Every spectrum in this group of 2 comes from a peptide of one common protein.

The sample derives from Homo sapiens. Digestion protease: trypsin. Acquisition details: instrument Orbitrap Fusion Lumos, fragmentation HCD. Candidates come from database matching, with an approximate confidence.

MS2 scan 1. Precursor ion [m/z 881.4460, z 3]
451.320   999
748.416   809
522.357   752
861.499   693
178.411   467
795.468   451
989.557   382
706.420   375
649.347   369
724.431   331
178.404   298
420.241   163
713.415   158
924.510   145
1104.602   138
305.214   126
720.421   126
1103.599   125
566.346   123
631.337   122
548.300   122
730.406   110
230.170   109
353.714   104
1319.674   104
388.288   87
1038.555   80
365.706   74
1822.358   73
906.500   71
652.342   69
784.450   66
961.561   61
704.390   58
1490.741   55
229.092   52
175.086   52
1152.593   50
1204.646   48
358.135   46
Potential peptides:
  (tmtpro)-DQTVIQNTDGNNNEAW(ox)AK(tmtpro) (highly likely)
Fragment assignments:
int(NN): 229.09
intact tag: 305.21
int(NNE): 358.14
b1: 420.24
y1: 451.32
y2: 522.36
b2: 548.30
b3-H2O: 631.34
b3: 649.35
y3-H2O: 706.42
a4: 720.42
y3: 724.43
b4-H2O: 730.41
b4: 748.42
y4: 795.47
b5: 861.50
y5-H2O: 906.50
y5: 924.51
a6: 961.56
b6: 989.56
y6: 1038.56
b7: 1103.60
b7 isotope: 1104.60
y7: 1152.59
b8: 1204.65
b9: 1319.67
b11: 1490.74

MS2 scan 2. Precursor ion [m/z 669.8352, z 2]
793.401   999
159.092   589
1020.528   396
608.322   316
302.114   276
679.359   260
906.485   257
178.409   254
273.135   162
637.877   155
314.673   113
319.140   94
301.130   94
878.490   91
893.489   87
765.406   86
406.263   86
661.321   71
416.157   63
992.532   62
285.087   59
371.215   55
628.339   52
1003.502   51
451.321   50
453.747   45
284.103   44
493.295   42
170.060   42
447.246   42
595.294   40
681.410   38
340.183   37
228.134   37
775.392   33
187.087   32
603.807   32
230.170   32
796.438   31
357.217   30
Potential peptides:
  (tmtpro)-TSDANINWN (almost certain)
Fragment assignments:
imm(W): 159.09
int(NI): 228.13
y2-H2O: 301.13
y2-NH3: 302.11
y2: 319.14
b1: 406.26
y3-NH3: 416.16
b2: 493.30
b3: 608.32
p-NH3²⁺: 661.32
b4: 679.36
a5: 765.41
b5-H2O: 775.39
b5: 793.40
a6: 878.49
b6: 906.49
a7: 992.53
b7-NH3: 1003.50
b7: 1020.53

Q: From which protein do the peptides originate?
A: Serotransferrin (TF, Q29443, Bos taurus).

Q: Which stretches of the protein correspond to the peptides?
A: TSDANINWN (457-465), DQTVIQNTDGNNNEAWAK (561-578).

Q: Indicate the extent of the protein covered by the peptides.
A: They account for 27 of the protein's 704 residues (4%).